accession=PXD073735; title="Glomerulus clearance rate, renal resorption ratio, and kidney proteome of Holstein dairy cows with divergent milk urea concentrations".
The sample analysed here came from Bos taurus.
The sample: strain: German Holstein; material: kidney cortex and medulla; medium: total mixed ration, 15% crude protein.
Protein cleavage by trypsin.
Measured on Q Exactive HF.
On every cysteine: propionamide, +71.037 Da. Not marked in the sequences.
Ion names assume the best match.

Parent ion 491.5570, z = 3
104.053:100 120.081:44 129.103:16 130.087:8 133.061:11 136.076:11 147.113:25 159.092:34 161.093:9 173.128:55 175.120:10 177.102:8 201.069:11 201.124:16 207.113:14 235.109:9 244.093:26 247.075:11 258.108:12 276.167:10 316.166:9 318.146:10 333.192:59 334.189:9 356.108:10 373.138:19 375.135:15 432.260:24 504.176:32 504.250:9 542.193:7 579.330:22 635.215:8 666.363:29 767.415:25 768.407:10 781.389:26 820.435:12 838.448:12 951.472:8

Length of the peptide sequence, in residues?
Its length is 12 residues.

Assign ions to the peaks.
147.113 = y_1 +K, 333.192 = y_2 +W, 432.260 = y_3 +V, 579.330 = y_4 +F, 666.363 = y_5 +S, 767.415 = y_6 +T, 838.448 = y_7 +A, 247.075 = b_2 +MD, 375.135 = b_3 +Q, 504.176 = b_4 +E, 635.215 = b_5 +M, 129.103 = y_1-H2O, 130.087 = y_1-NH3, 316.166 = y_2-NH3, 820.435 = y_7-H2O, 951.472 = y_8-H2O, 207.113 = int(SF-CO), 235.109 = int(SF), 244.093 = int(DQ), 258.108 = int(QE), 373.138 = int(DQE), 104.053 = imm. M, 120.081 = imm. F, 159.092 = imm. W

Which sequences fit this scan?
* MDQEMATSFVWK - confident

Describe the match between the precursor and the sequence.
Theoretical m/z = 491.5565, thus error = +1.1 ppm.